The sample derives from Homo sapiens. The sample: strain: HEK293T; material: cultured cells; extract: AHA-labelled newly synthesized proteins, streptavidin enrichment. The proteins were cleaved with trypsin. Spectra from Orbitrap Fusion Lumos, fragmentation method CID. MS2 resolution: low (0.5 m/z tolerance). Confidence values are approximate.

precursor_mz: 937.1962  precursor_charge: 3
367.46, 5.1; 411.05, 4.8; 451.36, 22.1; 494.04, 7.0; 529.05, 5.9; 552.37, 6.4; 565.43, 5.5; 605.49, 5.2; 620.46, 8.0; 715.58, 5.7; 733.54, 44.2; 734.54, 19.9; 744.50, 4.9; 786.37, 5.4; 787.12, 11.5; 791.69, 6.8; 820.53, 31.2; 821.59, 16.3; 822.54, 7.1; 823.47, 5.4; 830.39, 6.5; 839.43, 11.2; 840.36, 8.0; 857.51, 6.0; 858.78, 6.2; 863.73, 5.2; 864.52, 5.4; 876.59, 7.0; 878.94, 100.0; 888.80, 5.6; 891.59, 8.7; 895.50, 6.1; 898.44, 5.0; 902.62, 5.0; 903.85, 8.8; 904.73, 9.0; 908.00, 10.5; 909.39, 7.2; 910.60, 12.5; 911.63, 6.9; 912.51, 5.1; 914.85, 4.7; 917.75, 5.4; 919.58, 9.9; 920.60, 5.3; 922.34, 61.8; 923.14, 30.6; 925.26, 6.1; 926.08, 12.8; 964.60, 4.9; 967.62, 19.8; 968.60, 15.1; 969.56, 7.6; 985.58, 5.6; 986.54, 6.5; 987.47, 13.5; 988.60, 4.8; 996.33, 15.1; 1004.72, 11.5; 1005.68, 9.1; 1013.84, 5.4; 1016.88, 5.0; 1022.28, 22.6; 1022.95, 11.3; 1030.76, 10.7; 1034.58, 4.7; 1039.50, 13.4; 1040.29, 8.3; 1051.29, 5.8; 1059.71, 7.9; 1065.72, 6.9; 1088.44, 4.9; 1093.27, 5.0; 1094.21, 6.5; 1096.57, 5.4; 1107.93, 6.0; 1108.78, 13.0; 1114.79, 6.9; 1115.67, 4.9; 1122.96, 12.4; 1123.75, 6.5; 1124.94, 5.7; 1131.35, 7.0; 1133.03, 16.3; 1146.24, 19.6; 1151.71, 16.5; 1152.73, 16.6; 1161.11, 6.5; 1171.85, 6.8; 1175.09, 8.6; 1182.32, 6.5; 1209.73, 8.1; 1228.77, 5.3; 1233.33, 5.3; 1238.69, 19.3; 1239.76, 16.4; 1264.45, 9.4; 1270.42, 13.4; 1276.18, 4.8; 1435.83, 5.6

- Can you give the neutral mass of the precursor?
  The neutral mass is 2808.567 Da, from (m/z − 1.00728) × 3.

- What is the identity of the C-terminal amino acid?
  Lysine [K].

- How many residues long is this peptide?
  Peptide length = 20 residues.

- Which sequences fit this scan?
  [TMTpro]-TTLLGTIFSPVFNFFSPANK[TMTpro]
Certainty: 0.99
Other candidates: -

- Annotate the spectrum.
  * 451.36 = y1
* 565.43 = y2
* 820.53 = y5
* 967.62 = y6
* 1228.77 = y8
* 903.85 = y13++
* 620.46 = b3
* 891.59 = b6
* 1004.72 = b7
* 1151.71 = b8
* 1238.69 = b9
* 922.34 = b14++
* 733.54 = y4 or b4
* 1039.50 = y16++ or b16++
* 821.59 = y5 isotope
* 968.60 = y6 isotope
* 1005.68 = b7 isotope
* 1239.76 = b9 isotope

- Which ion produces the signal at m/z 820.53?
  The peak at m/z 820.53 belongs to y5, i.e. the last 5 residues (SPANK), charge 1+.